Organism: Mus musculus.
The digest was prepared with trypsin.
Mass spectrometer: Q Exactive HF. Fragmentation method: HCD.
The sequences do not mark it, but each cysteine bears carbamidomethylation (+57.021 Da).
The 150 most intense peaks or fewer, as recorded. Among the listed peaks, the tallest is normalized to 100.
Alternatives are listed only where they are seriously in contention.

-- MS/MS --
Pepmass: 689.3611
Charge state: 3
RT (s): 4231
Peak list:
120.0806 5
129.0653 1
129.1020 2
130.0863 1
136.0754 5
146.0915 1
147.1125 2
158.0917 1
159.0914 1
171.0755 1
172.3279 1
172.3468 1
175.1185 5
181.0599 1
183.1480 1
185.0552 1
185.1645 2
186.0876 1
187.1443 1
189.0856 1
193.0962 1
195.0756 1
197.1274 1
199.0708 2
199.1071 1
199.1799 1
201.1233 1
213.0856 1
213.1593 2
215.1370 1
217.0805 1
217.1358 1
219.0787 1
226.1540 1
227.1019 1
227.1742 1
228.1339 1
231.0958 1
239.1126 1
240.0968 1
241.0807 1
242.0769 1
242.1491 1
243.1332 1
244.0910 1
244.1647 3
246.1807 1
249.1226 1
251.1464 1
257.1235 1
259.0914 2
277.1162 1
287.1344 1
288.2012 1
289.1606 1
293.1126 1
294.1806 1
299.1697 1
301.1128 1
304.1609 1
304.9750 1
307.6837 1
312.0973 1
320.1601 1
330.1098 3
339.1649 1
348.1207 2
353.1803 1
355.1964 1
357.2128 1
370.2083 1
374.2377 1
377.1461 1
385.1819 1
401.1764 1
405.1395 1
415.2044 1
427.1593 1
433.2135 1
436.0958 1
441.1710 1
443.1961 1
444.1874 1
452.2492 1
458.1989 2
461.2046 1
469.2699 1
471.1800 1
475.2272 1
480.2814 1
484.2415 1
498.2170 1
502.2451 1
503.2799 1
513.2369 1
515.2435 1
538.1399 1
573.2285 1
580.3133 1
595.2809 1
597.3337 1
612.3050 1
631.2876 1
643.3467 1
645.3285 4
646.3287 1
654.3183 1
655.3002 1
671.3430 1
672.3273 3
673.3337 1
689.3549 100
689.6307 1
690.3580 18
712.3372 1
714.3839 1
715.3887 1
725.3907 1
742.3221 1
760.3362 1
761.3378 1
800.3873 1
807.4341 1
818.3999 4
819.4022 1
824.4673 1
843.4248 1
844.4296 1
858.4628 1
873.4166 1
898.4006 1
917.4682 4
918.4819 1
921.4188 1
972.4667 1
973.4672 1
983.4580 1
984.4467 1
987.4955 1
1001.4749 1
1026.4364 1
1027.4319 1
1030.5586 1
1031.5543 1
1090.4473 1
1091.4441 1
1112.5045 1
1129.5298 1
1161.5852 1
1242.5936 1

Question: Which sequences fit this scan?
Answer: LVAGQQQVLQQLEEEEPK
Est. probability: 0.99

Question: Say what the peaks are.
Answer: y1+ = 147.1125; y2+ = 244.1647; y4+ = 502.2451; y5+ = 631.2876; y6+ = 760.3362; y7+ = 873.4166; y8+ = 1001.4749; y9+ = 1129.5298; y11++ = 671.3430; b2+ = 213.1593; b5+ = 469.2699; b6+ = 597.3337; b7+ = 725.3907; b8+ = 824.4673; y1-H2O+ = 129.1020; y1-NH3+ = 130.0863; y2-H2O+ = 226.1540; y3-H2O+ = 355.1964; y4-H2O+ = 484.2415; y6-H2O+ = 742.3221; y8-H2O+ = 983.4580; y8-NH3+ = 984.4467; y9-NH3+ = 1112.5045; b5-NH3+ = 452.2492; b6-NH3+ = 580.3133; b8-NH3+ = 807.4341; a2+ = 185.1645; int VAG = 228.1339; int AGQ = 257.1235; int LQQ = 370.2083; int QQQ = 385.1819; y6+ M+1 = 761.3378
Probably mixed in: ESMLVEWEQVK, 2+, precursor 689.34. Ions: b2+ = 217.0805; y2+ = 246.1807; b3+ = 348.1207; y3+ = 374.2377; b4+ = 461.2046; y4+ = 503.2799; y5+ = 689.3549; y6+ = 818.3999; y7+ = 917.4682; y8+ = 1030.5586; y9+ = 1161.5852